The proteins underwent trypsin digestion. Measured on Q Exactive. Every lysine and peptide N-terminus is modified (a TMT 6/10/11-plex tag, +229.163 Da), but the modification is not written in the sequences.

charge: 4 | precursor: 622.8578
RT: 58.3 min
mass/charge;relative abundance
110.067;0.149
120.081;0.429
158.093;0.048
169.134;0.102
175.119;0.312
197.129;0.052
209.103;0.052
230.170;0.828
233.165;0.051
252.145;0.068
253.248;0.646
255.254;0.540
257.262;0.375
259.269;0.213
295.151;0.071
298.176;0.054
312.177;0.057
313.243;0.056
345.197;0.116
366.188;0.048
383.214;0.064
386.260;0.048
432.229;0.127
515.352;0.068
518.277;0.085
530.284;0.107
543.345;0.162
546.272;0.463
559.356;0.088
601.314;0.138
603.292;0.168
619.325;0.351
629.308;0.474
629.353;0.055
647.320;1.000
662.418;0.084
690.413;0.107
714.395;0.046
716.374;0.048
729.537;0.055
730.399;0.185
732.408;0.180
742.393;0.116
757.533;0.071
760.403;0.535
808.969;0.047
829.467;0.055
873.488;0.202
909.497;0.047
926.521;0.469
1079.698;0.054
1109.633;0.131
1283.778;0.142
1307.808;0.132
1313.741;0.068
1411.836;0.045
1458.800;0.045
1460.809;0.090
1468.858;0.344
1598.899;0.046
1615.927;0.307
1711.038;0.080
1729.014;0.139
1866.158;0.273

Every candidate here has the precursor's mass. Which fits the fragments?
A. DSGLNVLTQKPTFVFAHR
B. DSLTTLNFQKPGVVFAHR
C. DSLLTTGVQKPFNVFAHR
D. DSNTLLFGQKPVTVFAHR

D

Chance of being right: 0.99
Fragment ions:
175.119	y1
312.177	y2
383.214	y3
530.284	y4
629.353	y5
730.399	y6
829.467	y7
926.521	y8
1283.778	y9
1411.836	y10
1468.858	y11
1615.927	y12
1729.014	y13
345.197	b1
432.229	b2
546.272	b3
647.320	b4
760.403	b5
873.488	b6
158.093	y1-NH3
295.151	y2-NH3
366.188	y3-NH3
909.497	y8-NH3
1598.899	y12-NH3
629.308	b4-H2O
742.393	b5-H2O
518.277	a3
619.325	a4
732.408	a5
169.134	int(PV-CO)
197.129	int(PV)
209.103	int(AH)
298.176	int(PVT)
543.345	int(GQK)
690.413	int(FGQK)
120.081	imm. F
230.170	intact tag